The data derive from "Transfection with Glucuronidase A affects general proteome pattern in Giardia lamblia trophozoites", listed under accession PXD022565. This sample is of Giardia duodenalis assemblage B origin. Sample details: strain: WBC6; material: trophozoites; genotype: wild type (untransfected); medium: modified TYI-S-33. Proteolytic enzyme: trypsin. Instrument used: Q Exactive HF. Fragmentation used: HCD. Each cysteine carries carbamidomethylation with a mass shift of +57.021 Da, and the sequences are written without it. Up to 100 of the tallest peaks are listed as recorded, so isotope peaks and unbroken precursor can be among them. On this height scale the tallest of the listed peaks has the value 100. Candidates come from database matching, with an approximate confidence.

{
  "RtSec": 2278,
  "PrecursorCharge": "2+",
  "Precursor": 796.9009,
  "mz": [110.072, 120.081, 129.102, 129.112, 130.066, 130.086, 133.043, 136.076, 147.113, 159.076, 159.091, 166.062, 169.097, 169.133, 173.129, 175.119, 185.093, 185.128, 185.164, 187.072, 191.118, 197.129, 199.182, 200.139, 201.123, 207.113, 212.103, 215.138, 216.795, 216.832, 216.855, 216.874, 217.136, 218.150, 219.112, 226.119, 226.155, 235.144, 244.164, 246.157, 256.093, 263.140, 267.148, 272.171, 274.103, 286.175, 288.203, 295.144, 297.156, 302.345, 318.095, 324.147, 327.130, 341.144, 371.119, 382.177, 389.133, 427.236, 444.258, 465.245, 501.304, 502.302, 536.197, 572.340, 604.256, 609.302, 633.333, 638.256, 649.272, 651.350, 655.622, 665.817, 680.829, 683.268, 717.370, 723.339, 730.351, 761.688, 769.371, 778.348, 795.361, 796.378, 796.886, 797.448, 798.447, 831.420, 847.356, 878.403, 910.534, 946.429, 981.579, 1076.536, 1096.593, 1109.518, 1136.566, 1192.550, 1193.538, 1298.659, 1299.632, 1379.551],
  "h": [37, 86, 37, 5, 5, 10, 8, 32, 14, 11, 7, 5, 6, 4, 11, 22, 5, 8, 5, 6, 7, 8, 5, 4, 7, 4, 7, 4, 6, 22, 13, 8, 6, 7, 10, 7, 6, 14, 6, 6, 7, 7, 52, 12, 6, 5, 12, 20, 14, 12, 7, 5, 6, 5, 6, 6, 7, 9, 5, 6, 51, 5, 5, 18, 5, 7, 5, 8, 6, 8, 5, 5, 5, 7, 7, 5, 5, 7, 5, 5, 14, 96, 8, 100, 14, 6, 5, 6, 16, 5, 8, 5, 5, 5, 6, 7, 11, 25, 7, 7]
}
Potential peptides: {"FFSDDALPQAPASVK": "99%"}
Modifications: none | Formula: C73H109N17O23 | Theoretical neutral mass: 1591.7882 Da | Backbone bonds with an ion: 8 of 14 | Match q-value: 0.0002 | Measured neutral mass: 1591.787 Da | Order taken from the database: L7-Q9, P11-V14
Interpreted peaks:
147.113 y1+ +K
501.304 y5+
572.340 y6+ +A
910.534 y9+ +LPQ
981.579 y10+ +A
1096.593 y11+ +D
1298.659 y13+ +SD
295.144 b2+ +FF
382.177 b3+ +S
683.268 b6+ +DDA
129.102 y1-H2O+
130.086 y1-NH3+
778.348 b7-H2O+
267.148 a2+
297.156 PQA internal
318.095 SDD internal
389.133 SDDA internal
465.245 PQAPA internal
120.081 Imm-F